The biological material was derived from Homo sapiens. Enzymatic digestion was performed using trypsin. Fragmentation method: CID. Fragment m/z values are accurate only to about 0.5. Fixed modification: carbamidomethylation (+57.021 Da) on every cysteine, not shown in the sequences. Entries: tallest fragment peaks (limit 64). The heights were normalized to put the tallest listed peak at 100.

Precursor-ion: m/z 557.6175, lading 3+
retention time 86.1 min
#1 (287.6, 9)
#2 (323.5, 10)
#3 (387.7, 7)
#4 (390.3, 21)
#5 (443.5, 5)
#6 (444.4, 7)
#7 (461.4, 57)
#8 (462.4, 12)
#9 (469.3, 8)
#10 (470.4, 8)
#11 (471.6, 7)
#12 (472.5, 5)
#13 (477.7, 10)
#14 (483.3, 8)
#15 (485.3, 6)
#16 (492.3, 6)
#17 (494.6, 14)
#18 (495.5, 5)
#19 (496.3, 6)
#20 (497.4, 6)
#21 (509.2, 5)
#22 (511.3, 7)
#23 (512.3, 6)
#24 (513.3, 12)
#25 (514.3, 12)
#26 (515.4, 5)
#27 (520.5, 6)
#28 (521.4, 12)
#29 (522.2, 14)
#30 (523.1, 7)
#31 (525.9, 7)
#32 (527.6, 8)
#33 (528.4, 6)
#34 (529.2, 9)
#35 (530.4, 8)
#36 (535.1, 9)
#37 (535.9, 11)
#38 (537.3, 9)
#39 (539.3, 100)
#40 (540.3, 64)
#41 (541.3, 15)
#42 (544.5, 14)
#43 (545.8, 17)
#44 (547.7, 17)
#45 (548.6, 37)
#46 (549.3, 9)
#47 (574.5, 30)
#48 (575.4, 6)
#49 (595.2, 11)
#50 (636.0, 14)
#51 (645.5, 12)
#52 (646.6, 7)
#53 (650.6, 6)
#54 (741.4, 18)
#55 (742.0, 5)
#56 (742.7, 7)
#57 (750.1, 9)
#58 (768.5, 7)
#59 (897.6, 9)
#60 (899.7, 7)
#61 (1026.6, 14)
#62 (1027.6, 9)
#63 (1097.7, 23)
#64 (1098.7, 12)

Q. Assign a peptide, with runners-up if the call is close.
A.
- [Gln->pyro-Glu]-QELEREEEALASKR (prob. 0.99)

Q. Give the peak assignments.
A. 461.4 [y4], 574.5 [y5], 1097.7 [b9], 390.3 [y3], 1026.6 [b8], 1098.7 [b9 iso1], 645.5 [y6], 462.4 [y4 iso1], 595.2 [y10++], 323.5 [y6++], 1027.6 [b8 iso1], 897.6 [b7], 483.3 [b4], 768.5 [b6], 646.6 [y6 iso1], 444.4 [y4-NH3], 575.4 [y5 iso1]

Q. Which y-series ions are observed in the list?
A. y3, y4, y5, y6 and y10.

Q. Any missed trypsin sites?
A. 2 altogether: after R5 and K13.

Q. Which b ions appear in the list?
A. b4, b6, b7, b8 and b9.